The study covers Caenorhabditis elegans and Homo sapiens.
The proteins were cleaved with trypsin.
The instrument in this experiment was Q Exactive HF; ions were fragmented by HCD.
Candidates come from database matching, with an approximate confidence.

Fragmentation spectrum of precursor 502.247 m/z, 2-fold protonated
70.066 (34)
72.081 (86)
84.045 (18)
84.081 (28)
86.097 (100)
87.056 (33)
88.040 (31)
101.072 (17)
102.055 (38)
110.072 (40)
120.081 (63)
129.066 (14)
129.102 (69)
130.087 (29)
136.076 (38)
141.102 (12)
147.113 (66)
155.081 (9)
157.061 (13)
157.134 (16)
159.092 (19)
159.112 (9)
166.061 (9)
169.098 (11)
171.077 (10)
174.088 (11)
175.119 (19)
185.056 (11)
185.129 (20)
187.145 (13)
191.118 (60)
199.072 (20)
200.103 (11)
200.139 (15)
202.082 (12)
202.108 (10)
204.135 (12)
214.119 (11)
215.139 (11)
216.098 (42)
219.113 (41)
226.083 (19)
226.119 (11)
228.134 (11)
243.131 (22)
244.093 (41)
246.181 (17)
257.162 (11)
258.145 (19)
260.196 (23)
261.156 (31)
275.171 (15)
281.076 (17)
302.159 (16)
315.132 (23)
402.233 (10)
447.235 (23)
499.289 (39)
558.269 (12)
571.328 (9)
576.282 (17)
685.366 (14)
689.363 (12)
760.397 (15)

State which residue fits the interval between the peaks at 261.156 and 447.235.
The gap amounts to 186.079; the matching residue is tryptophan (W) at residue mass 186.079.

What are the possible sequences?
NEAIEWNK
ID confidence: 99%

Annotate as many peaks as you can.
y1 +K: 147.11
y2 +N: 261.16
y3 +W: 447.24
y4 +E: 576.28
y5 +I: 689.36
y6 +A: 760.40
b2 +NE: 244.09
b3 +A: 315.13
y1-H2O: 129.10
y1-NH3: 130.09
y4-H2O: 558.27
b2-H2O: 226.08
a1: 87.06
a2: 216.10
Imm-E-H2O: 84.05
Imm-K-NH3: 84.08
Imm-L/I: 86.10
Imm-E: 102.06
Imm-W: 159.09

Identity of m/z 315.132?
m/z 315.132 = b3; the first 3 residues (NEA), charge 1+.

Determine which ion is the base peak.
Ion: Imm-L/I. m/z: 86.097. Corresponds to the immonium ion of leucine or isoleucine.

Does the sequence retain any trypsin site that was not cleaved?
Zero missed sites.